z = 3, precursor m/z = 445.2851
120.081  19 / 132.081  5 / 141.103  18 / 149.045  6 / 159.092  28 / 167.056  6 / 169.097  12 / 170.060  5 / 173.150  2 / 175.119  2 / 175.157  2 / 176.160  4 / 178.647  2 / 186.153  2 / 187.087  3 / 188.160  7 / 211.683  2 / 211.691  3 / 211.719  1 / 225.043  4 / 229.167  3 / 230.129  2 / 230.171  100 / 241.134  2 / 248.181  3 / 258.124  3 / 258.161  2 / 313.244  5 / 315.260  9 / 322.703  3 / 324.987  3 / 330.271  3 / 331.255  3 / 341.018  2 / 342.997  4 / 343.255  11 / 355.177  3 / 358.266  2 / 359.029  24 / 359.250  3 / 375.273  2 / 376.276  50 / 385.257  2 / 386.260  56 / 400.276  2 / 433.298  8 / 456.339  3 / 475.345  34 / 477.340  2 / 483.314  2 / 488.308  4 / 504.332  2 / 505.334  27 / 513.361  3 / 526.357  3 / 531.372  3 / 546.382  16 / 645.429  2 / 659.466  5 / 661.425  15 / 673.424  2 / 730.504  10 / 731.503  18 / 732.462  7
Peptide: FK[+229.1629]PAWVK[+229.1629]
Est. probability: 0.99
Not ruled out: n/a
PTMs: a TMT 6/10/11-plex tag on K2 and a TMT 6/10/11-plex tag on K7
Chemical formula: C61[13C]8H106N12[15N]2O12
Theoretical neutral mass: 1332.8324 Da
Mass error: +0.8 ppm
Matched intensity: 51%
Bond coverage: 5 of 6
Peaks accounted for: immonium F (120.08); immonium W (159.09); cleaved tag (230.17); y3-NH3^2 (322.70); internal PAW (355.18); y1-H2O (358.27); y1-NH3 (359.25); y1 (376.28); y2 (475.35); a2 (477.34); b2-NH3 (488.31); b2 (505.33); internal K[+229.1629]PA (526.36); a4 (645.43); y3 (661.43); b4 (673.42); y4 (732.46)

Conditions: The sample originates from Mus musculus. The protease used was trypsin. Mass spectrometer used: Q Exactive HF.